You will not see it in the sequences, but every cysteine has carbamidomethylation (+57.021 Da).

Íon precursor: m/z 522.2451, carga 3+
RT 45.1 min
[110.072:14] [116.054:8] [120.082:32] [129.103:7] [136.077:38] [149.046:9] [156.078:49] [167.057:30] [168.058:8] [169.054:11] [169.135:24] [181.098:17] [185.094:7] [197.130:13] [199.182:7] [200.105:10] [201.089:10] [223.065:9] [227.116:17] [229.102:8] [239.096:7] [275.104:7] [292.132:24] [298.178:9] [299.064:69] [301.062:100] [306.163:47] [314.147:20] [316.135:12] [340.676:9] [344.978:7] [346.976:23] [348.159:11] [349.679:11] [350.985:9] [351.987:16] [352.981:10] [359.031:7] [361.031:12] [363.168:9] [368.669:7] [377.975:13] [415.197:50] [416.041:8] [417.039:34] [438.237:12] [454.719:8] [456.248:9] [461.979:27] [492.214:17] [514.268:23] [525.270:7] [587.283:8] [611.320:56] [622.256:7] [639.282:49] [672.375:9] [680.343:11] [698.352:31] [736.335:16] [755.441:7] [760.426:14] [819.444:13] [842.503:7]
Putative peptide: YQAEFPMSPVTSAH - very high, 99%
Mods: none | Matched intensity: 55%
Annotation: 156.08 [y1], 227.12 [y2], 314.15 [y3], 415.20 [y4], 514.27 [y5], 611.32 [y6], 306.16 [y6^2], 698.35 [y7], 349.68 [y7^2], 292.13 [b2], 363.17 [b3], 492.21 [b4], 639.28 [b5], 736.34 [b6], 680.34 [y7-18], 340.68 [y7-18^2], 454.72 [y9-18^2], 275.10 [b2-17], 622.26 [b5-17], 169.14 [internal PV-28], 185.09 [internal SP], 197.13 [internal PV], 200.11 [internal QA], 201.09 [internal AE], 229.10 [internal PM], 298.18 [internal PVT], 316.14 [internal PMS], 348.16 [internal AEF], 456.25 [internal PVTSA], 110.07 [immonium H], 120.08 [immonium F], 136.08 [immonium Y]

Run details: Sample from Homo sapiens. Fragmentation by HCD.